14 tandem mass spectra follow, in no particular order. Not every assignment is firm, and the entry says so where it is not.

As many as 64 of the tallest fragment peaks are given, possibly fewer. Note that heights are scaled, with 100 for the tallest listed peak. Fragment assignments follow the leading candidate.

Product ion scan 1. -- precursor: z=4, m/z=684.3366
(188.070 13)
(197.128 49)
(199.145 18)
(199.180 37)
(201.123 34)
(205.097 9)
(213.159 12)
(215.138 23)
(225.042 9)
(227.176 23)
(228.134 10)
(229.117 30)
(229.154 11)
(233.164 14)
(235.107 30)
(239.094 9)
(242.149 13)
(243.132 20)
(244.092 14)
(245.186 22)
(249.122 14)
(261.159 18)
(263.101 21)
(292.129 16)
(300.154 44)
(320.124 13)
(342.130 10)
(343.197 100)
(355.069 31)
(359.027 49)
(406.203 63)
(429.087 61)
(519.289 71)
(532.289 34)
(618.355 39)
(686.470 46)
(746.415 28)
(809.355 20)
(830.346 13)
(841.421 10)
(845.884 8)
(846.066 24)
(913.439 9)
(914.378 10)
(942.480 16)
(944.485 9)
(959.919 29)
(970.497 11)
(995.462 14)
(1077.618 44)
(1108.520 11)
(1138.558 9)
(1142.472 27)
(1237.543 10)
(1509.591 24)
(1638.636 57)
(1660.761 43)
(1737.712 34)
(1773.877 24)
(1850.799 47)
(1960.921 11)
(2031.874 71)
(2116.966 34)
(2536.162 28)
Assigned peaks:
- y4, 406.203
- y5, 519.289
- y6, 618.355
- y7, 746.415
- y23, 2536.162
- b2, 199.145
- b19, 2116.966
- y20-H2O²⁺, 1138.558
Likeliest peptide: VVGGQEATPNTWPWQVSLQVLSSGR with a potassium ion in place of a proton (+37.956 Da); the site is not settled, tentative, 40%; else anything else, tentative, 60%
Measured neutral mass: 2733.317 Da

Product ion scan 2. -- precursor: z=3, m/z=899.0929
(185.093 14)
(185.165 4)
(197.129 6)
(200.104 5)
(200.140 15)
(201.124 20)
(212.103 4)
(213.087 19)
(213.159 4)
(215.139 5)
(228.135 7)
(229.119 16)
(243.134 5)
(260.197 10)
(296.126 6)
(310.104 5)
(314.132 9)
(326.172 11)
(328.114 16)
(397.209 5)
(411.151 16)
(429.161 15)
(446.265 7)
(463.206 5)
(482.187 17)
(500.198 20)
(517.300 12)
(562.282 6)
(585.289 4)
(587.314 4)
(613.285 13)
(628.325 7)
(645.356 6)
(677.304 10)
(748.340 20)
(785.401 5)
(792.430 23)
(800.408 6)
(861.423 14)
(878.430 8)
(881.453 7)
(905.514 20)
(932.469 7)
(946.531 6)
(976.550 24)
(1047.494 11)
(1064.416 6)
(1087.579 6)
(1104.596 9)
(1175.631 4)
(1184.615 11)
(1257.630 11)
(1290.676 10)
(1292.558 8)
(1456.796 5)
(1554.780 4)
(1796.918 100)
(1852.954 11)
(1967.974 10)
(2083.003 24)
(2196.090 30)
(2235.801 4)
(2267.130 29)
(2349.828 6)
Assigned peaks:
- y2, 260.197
- y4, 446.265
- y5, 517.300
- y6, 645.356
- y7, 792.430
- y8, 905.514
- y9, 976.550
- y10, 1104.596
- y11, 1175.631
- y12, 1290.676
- y18, 1967.974
- y19, 2083.003
- y20, 2196.090
- y21, 2267.130
- b2, 213.087
- b3, 328.114
- b4, 429.161
- b5, 500.198
- b6, 613.285
- b10, 1064.416
- y6-NH3, 628.325
- y10-NH3, 1087.579
- b3-H2O, 310.104
- b4-H2O, 411.151
- b5-H2O, 482.187
- a2, 185.093
- a6, 585.289
- int. AQ, 200.104
- int. QV-CO, 200.140
- int. ID-CO, 201.124
- int. EL-CO, 215.139
- int. QV, 228.135
- int. ID, 229.119
- int. EL, 243.134
Likeliest peptide: DPDTAIDDAQVELDAQALFQAGELK with a sodium ion in place of a proton (+21.982 Da); the site is not settled, good, 90%
Organism: Mus musculus; Measured neutral mass: 2694.257 Da

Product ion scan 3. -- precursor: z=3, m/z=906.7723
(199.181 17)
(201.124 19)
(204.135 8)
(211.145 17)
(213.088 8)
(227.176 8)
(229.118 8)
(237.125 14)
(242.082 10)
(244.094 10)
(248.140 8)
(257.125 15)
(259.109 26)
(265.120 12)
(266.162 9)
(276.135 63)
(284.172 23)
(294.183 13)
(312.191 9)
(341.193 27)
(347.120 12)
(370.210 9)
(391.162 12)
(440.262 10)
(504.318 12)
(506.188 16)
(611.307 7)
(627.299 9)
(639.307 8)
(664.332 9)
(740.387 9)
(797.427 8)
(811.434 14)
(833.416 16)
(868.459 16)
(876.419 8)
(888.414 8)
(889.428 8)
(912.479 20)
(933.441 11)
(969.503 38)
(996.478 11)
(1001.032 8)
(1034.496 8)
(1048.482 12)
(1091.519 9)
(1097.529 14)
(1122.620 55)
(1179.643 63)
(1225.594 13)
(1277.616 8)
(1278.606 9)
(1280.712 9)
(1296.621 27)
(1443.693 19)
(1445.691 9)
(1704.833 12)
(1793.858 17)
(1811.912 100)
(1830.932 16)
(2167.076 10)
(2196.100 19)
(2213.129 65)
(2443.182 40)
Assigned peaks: -
Likeliest peptide: unassigned
Measured neutral mass: 2717.295 Da

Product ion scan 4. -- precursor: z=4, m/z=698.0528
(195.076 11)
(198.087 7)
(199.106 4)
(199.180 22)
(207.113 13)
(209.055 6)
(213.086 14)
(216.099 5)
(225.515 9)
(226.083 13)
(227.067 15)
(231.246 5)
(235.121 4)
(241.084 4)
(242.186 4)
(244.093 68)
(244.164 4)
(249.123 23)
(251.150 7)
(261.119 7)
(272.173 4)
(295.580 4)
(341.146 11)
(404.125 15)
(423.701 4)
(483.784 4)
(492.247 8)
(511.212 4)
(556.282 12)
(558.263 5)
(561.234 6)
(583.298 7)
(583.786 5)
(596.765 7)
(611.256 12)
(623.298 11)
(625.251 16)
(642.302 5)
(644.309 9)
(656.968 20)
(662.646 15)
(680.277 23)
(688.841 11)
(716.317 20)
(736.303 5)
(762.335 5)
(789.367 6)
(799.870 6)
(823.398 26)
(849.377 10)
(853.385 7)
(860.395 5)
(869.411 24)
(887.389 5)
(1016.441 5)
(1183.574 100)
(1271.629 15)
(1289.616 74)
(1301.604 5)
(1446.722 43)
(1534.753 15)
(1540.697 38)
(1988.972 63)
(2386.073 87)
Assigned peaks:
- y5, 556.282
- y6, 716.317
- y7, 853.385
- y8, 1016.441
- y14, 1540.697
- y21, 2386.073
- y22³⁺, 849.377
- b2, 244.093
- b3, 404.125
- b10²⁺, 625.251
- b16²⁺, 887.389
- y14-NH3²⁺, 762.335
- b2-H2O, 226.083
- b2-NH3, 227.067
- a2, 216.099
Likeliest peptide: DQC[Carbamidomethyl]PGDRPEH[Carbamidomethyl]PEAGGIYHC[Carbamidomethyl]HNSAK, speculative, 25%; else DQC[Carbamidomethyl]PGD[Carbamidomethyl]RPEHPEAGGIYHC[Carbamidomethyl]HNSAK, speculative, 5%; else anything else, fair, 70%
The fragments leave the site open.
Measured neutral mass: 2788.182 Da

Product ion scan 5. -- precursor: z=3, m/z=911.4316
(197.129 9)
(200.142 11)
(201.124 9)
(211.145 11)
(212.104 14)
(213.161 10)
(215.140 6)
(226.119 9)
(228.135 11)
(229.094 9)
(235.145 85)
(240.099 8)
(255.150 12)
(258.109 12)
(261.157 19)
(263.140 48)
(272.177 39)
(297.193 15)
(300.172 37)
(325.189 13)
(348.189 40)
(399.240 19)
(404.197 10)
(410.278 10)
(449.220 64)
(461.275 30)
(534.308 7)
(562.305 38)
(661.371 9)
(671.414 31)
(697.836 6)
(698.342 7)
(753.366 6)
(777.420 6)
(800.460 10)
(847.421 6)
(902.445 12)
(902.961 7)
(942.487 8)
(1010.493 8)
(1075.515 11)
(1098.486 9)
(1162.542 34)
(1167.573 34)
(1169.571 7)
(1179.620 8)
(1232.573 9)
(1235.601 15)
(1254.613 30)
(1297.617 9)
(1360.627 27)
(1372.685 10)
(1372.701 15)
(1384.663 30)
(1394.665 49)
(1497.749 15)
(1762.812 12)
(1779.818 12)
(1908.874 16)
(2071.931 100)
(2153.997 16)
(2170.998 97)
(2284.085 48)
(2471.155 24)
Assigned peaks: -
Likeliest peptide: no reliable match
Measured neutral mass: 2731.273 Da

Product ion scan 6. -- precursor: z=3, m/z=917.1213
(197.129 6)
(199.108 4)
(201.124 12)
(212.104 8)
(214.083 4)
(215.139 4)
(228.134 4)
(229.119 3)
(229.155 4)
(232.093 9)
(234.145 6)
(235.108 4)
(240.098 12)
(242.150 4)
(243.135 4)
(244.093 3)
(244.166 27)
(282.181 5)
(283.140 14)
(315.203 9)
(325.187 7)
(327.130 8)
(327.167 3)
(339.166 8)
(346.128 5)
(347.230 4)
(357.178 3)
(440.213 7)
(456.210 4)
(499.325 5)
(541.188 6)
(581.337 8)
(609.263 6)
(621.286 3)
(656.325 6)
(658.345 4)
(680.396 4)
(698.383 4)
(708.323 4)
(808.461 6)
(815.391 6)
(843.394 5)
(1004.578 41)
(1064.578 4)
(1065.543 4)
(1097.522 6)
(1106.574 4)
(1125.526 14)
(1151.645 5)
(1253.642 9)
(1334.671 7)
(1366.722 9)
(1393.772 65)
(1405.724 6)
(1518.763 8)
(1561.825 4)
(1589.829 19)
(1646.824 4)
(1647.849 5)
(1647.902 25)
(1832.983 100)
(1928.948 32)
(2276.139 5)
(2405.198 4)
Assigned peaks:
- y2, 234.145
- y3, 347.230
- y5, 581.337
- y6, 680.396
- y7, 808.461
- y9, 1004.578
- y10, 1151.645
- y14, 1646.824
- y17, 1928.948
- y20, 2276.139
- y21, 2405.198
- b3, 232.093
- b6, 621.286
- b7, 708.323
- y14-NH3²⁺, 815.391
- b3-H2O, 214.083
- b4-H2O, 327.167
- b5-H2O, 456.210
- int. PGQ, 283.140
- int. PVQ, 325.187
Likeliest peptide: SGSLEFSIPGQPNDFFPVQVSFISK, carrying a sodium ion in place of a proton (+21.982 Da) at an undetermined site, good, 90%
Organism: Mus musculus; Measured neutral mass: 2748.342 Da

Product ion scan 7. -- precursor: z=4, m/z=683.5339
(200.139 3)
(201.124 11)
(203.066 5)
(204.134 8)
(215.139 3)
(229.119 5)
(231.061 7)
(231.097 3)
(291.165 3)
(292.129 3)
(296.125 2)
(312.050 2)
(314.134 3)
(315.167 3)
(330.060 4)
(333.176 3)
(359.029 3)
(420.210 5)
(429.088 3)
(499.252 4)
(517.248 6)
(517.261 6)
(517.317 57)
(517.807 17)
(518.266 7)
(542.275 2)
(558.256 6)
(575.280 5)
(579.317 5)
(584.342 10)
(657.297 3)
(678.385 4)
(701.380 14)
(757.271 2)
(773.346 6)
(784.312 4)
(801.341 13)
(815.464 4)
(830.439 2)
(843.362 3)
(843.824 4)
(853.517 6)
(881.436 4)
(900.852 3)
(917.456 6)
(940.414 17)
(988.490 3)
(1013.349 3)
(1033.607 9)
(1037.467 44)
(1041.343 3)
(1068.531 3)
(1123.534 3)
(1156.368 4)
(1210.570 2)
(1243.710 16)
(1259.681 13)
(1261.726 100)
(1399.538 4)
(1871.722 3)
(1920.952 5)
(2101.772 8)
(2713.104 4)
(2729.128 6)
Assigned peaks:
- y2, 204.134
- y3, 333.176
- y4, 420.210
- y5, 517.261
- y7, 701.380
- y9, 917.456
- y10, 988.490
- b2, 231.061
- b10, 1041.343
- b11, 1156.368
- b15²⁺, 757.271
- b21, 2101.772
- y3-H2O, 315.167
- y5-H2O, 499.252
- a2, 203.066
- a10, 1013.349
Likeliest peptide: DDGQSDSQAVDGDGKTEASEALPSEGK + a calcium ion in place of two protons (+37.947 Da) (site open), good, 90%
Organism: Mus musculus; Measured neutral mass: 2730.106 Da

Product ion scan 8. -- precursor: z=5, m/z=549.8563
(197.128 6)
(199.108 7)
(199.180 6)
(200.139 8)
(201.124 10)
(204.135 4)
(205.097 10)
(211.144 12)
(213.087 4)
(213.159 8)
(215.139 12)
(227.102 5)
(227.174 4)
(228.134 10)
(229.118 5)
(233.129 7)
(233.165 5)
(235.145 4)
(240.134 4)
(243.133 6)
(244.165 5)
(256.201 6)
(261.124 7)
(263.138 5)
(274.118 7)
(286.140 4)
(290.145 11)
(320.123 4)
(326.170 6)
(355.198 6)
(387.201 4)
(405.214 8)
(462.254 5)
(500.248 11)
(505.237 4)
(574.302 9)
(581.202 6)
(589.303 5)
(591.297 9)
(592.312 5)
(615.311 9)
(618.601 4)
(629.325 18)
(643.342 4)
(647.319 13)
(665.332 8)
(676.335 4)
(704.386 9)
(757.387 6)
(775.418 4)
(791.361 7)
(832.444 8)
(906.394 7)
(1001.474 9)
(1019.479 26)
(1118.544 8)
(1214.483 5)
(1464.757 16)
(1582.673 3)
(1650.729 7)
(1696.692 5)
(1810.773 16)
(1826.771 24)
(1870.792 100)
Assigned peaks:
- y2, 290.145
- y5, 629.325
- y15, 1870.792
- b3, 355.198
- b5, 665.332
- b2-H2O, 240.134
- b4-H2O, 500.248
- b5-H2O, 647.319
Likeliest peptide: EKPYFPIPEDC[Carbamidomethyl]TFIQNVPLEDR plus a calcium ion in place of two protons (+37.947 Da), site not determined, tentative, 40%; else anything else, tentative, 60%
Measured neutral mass: 2744.245 Da

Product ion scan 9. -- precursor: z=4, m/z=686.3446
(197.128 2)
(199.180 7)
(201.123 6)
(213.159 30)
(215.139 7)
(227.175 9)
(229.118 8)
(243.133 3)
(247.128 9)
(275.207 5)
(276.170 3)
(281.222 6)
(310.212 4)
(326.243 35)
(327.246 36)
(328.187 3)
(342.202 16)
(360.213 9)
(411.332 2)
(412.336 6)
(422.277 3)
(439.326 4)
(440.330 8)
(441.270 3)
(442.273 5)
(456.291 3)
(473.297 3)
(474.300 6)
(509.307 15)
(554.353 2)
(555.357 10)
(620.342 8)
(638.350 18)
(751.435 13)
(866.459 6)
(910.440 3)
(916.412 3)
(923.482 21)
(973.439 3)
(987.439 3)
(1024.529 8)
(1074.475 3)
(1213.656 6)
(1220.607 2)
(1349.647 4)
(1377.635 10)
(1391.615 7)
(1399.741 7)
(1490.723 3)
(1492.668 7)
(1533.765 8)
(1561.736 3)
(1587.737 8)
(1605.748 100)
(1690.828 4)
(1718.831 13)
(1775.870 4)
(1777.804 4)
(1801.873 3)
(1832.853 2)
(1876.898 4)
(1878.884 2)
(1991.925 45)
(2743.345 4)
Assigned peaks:
- y2, 275.207
- y3, 422.277
- y4, 509.307
- y5, 638.350
- y6, 751.435
- y7, 866.459
- y8, 923.482
- y9, 1024.529
- b2, 215.139
- b13, 1377.635
- b14, 1490.723
- b15, 1605.748
- b16, 1718.831
- b18, 1876.898
- b19, 1991.925
- y5-H2O, 620.342
- b2-H2O, 197.128
- b3-H2O, 310.212
- b15-H2O, 1587.737
- b17-H2O, 1801.873
- a13, 1349.647
- a16, 1690.828
- int. LD-CO, 201.123
- int. LV, 213.159
- int. LD, 229.118
- int. LE, 243.133
- int. FK, 276.170
- int. LDL, 342.202
Likeliest peptide: LTLVC[Carbamidomethyl]STAPGPLELDLTGDLESFKK + a calcium ion in place of two protons (+37.947 Da) (site open), good, 90%
Organism: Mus musculus; Measured neutral mass: 2741.349 Da

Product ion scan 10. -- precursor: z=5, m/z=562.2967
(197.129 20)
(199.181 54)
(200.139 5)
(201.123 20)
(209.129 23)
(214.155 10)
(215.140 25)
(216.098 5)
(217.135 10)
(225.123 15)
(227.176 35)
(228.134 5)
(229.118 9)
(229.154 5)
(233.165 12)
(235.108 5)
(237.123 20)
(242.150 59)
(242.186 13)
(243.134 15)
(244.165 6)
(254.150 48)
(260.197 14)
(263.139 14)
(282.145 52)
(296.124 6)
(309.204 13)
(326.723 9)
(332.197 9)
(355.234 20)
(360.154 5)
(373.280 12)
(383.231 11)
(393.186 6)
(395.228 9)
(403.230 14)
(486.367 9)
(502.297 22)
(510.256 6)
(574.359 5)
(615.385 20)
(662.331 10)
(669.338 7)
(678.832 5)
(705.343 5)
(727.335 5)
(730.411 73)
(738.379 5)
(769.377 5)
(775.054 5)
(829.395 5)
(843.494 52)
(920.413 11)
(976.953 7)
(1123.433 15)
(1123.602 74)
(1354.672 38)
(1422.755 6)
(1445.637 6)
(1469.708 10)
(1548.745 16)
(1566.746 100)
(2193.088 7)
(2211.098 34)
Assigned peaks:
- y2, 260.197
- y3, 373.280
- y4, 486.367
- y12, 1422.755
- y18, 2211.098
- b2, 242.150
- b3, 355.234
- y2-H2O, 242.186
- y18-H2O, 2193.088
- b2-NH3, 225.123
- a2, 214.155
Likeliest peptide: LQLLEPFDKWDGKDLEDLQILIK with a calcium ion in place of two protons (+37.947 Da); the site is not settled, tentative, 40%; else anything else, tentative, 60%
Measured neutral mass: 2806.447 Da

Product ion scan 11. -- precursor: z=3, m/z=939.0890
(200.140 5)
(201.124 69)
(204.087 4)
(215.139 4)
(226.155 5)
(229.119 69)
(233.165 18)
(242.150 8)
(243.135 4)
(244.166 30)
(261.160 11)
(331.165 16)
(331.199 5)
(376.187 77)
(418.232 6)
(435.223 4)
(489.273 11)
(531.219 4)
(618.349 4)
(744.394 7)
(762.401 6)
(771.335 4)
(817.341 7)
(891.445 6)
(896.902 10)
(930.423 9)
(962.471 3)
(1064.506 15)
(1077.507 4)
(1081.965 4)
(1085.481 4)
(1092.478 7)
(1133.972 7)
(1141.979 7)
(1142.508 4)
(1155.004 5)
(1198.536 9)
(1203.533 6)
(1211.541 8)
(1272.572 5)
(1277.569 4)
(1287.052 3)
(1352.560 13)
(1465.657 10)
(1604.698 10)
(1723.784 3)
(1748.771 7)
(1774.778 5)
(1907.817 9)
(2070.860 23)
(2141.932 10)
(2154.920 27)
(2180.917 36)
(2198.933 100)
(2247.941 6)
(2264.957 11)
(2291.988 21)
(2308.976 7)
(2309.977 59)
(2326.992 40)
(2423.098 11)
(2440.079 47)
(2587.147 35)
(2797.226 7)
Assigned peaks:
- y2, 244.166
- y3, 331.199
- y4, 418.232
- y6, 618.349
- y10, 1064.506
- y17, 1907.817
- y18, 2070.860
- y19, 2141.932
- y20, 2198.933
- y21, 2326.992
- y22, 2440.079
- y23, 2587.147
- b2, 229.119
- b3, 376.187
- b4, 489.273
- b14, 1604.698
- y2-H2O, 226.155
- y21-H2O, 2308.976
- y21-NH3, 2309.977
- y21-H2O²⁺, 1155.004
- y22-H2O²⁺, 1211.541
- b19-NH3, 2180.917
- a2, 201.124
- int. TI, 215.139
- int. LF-CO, 233.165
- int. LQ, 242.150
- int. LF, 261.160
Likeliest peptide: DLFLQGAYDTISQNFGTC[Carbamidomethyl]QSLSSPK + a calcium ion in place of two protons (+37.947 Da) (site open), good, 90%
Organism: Mus musculus; Measured neutral mass: 2814.245 Da

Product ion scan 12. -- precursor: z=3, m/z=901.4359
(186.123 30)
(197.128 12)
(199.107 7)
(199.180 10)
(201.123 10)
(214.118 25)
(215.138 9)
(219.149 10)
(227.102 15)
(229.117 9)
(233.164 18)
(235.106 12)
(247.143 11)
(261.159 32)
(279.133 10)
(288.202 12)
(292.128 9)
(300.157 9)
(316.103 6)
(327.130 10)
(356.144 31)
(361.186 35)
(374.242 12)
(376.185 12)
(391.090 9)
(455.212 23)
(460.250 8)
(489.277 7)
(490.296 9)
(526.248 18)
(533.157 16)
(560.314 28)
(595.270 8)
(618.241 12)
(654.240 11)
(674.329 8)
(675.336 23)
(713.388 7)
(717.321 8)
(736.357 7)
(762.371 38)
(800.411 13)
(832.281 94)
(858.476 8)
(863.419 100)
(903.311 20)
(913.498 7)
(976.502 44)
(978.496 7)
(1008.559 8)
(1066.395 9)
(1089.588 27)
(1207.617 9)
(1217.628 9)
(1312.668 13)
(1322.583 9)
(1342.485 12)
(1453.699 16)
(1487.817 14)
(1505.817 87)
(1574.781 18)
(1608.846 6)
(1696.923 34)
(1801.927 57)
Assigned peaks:
- y2, 288.202
- y4, 489.277
- y5, 560.314
- y6, 675.336
- y7, 762.371
- y8, 863.419
- y9, 976.502
- y10, 1089.588
- b2, 261.159
- b3, 374.242
- b11, 1322.583
- b6-NH3, 736.357
- a2, 233.164
- int. NPD, 327.130
Likeliest peptide: FLLYTN[Deamidated]ENPDNYQLITSDASNIR, tentative, 45%; else FLLYTNEN[Deamidated]PDNYQLITSDASNIR, speculative, 25%; else FLLYTNENPDN[Deamidated]YQLITSDASNIR, speculative, 25%
The fragments leave the site open.
Measured neutral mass: 2701.286 Da

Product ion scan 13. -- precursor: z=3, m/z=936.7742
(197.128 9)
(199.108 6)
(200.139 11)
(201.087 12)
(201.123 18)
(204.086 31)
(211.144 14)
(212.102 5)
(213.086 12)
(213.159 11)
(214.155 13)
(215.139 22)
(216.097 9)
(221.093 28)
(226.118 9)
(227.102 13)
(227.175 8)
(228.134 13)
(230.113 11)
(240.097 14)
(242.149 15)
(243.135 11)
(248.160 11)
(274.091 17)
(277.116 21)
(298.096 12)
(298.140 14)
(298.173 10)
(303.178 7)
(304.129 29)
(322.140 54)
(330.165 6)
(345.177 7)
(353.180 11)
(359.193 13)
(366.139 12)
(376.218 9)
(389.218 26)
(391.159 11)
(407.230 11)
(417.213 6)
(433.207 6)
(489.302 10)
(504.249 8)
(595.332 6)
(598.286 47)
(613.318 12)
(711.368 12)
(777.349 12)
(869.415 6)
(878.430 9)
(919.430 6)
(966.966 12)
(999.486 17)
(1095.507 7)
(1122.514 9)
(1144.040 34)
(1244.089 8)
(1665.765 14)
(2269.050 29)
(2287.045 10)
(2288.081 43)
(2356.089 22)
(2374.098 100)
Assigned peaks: -
Likeliest peptide: no peptide assigned
Measured neutral mass: 2807.301 Da

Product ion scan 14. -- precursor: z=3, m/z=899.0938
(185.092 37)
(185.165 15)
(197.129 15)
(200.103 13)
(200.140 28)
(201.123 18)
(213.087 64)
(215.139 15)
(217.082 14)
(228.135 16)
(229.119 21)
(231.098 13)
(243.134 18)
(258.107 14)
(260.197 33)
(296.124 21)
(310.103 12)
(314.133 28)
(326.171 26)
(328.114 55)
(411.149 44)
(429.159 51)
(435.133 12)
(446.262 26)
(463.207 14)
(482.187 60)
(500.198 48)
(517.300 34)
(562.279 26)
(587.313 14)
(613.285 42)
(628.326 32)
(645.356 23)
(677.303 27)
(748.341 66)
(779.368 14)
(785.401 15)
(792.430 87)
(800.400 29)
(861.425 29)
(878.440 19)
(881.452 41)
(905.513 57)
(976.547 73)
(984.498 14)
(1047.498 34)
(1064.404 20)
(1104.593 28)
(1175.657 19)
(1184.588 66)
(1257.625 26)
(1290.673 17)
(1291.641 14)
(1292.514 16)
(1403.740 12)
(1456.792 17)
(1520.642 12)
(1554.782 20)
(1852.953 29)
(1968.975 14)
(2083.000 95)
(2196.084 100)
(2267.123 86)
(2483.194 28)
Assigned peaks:
- y2, 260.197
- y4, 446.262
- y5, 517.300
- y6, 645.356
- y7, 792.430
- y8, 905.513
- y9, 976.547
- y11, 1175.657
- y12, 1290.673
- y13, 1403.740
- y14, 1554.782
- y17, 1852.953
- y18²⁺, 984.498
- y19, 2083.000
- y20, 2196.084
- y21, 2267.123
- y22²⁺, 1184.588
- y23, 2483.194
- b2, 213.087
- b3, 328.114
- b4, 429.159
- b5, 500.198
- b6, 613.285
- b12, 1292.514
- b14, 1520.642
- y6-NH3, 628.326
- b3-H2O, 310.103
- b4-H2O, 411.149
- b5-H2O, 482.187
- a2, 185.092
- int. AQ, 200.103
- int. QV-CO, 200.140
- int. ID-CO, 201.123
- int. EL-CO, 215.139
- int. DT, 217.082
- int. QV, 228.135
- int. ID, 229.119
- int. EL, 243.134
- int. AGE, 258.107
- int. PDT-H2O, 296.124
- int. PDT, 314.133
Likeliest peptide: DPDTAIDDAQVELDAQALFQAGELK with a sodium ion in place of a proton (+21.982 Da) (unlocalised), good, 90%
Organism: Mus musculus; Measured neutral mass: 2694.260 Da

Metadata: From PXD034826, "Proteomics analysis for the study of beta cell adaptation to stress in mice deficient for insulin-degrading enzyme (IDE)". Organism of origin: Mus musculus. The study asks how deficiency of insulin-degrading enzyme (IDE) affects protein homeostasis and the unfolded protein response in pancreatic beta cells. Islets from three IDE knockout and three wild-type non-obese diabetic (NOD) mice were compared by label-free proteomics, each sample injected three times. Proteins were subjected to digestion with trypsin. Measured on timsTOF. Where isotope peaks gave a fragment's charge, it was converted to its singly charged m/z.